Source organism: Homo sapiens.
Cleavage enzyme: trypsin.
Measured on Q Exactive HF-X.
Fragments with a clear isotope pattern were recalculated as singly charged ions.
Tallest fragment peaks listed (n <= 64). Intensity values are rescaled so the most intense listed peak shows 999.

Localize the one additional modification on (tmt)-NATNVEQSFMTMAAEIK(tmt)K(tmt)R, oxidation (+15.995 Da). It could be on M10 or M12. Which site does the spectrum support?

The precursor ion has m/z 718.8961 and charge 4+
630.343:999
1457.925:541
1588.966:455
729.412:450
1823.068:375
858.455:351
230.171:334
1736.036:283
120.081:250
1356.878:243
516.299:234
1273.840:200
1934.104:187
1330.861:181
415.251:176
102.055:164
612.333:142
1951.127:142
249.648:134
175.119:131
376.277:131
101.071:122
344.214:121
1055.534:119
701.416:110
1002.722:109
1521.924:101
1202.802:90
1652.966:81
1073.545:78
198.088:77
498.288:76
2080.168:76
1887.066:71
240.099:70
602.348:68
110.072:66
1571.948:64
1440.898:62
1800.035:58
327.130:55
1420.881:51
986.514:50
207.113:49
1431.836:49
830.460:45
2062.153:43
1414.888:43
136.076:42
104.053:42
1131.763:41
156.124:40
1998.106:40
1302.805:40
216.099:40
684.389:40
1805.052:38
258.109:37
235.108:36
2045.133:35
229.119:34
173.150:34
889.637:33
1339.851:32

Position of the modification: M12. Written out: (tmt)-NATNVEQSFMTM(ox)AAEIK(tmt)K(tmt)R. y8 at 1420.881 and y9 at 1521.924 can be matched with the modification on M12, but not with it on M10.

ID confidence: confident
Identified fragments: Imm-Q 101.071; Imm-E 102.055; Imm-M 104.053; Imm-F 120.081; y1 175.119; int(TN-H2O) 198.088; int(SF-CO) 207.113; int(TN) 216.099; int(VE) 229.119; whole tag 230.171; int(SF) 235.108; int(EQ-H2O) 240.099; int(EQ) 258.109; b1 344.214; b2 415.251; b3-H2O 498.288; b3 516.299; a4 602.348; b4-H2O 612.333; b4 630.343; a5 701.416; b5 729.412; a6 830.460; b6 858.455; y3 889.637; b7 986.514; y4 1002.722; b8-H2O 1055.534; b8 1073.545; y5 1131.763; y6 1202.802; y7 1273.840; y8-CH4SO 1356.878; y8 1420.881; y9-CH4SO 1457.925; y9 1521.924; y10-CH4SO 1588.966; y10 1652.966; y11-CH4SO 1736.036; y11 1800.035; y12-CH4SO 1823.068; y12 1887.066; y13-CH4SO 1951.127; y13-NH3 1998.106; y14-CH4SO 2080.168